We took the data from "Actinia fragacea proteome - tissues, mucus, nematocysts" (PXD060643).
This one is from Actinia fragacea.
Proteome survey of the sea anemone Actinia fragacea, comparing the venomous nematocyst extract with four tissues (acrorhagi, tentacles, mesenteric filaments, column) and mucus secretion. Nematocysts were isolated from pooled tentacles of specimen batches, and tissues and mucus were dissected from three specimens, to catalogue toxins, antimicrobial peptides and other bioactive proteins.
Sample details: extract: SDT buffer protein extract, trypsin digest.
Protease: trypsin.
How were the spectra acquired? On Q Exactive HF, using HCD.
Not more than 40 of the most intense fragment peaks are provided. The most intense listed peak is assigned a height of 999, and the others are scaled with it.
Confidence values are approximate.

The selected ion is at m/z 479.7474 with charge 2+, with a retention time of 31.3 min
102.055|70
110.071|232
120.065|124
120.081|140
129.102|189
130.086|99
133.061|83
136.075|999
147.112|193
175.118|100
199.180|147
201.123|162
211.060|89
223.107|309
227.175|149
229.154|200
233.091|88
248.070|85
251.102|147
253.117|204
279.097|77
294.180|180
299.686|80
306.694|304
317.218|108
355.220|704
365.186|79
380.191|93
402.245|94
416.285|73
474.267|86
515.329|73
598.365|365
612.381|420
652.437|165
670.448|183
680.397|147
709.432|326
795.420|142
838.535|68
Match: YDTYVGIK - very likely, 85%
Mods: none | Elemental formula: C45H67N9O14 | Calculated mass: 957.4807 Da | Precursor error: -0.5 ppm | Specificity: one end was not made by the enzyme | Stretches of unproven order: T3-Y4, G6-I7
Ion assignments: 129.10 [y1-H2O]; 130.09 [y1-NH3]; 136.08 [imm(Y)]; 147.11 [y1]; 251.10 [a2]; 279.10 [b2]; 317.22 [y3]; 416.29 [y4]; 680.40 [y6]; 795.42 [y7]